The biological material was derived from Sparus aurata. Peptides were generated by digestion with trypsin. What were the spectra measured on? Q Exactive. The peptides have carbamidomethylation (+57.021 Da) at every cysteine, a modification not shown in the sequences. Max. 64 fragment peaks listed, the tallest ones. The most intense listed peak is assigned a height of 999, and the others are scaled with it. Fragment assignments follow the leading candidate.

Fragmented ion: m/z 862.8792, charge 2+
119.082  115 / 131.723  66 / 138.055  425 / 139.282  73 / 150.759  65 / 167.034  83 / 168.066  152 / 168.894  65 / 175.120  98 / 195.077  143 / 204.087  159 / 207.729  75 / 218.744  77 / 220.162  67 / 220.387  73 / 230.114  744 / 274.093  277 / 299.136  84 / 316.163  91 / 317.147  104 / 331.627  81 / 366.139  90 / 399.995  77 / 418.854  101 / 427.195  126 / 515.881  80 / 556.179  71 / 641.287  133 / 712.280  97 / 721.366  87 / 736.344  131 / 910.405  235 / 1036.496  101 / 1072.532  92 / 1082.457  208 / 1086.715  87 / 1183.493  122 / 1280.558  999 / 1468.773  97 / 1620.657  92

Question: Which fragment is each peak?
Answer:
m/z 175.12: y1 +R
m/z 736.34: y6
m/z 910.41: y8 +SS
m/z 1082.46: y10 +GD
m/z 1280.56: y12 +PT
m/z 230.11: b2 +TQ
m/z 317.15: b3 +S
m/z 299.14: b3-H2O
m/z 427.20: b4-H2O

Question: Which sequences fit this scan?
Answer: TQSQPTGDSSSCSVQR
Certainty: near certain, 99%

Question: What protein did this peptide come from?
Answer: NACHT, LRR and PYD domains-containing protein 5-like (LOC115590254, A0A671TNV9), residues 86 to 101.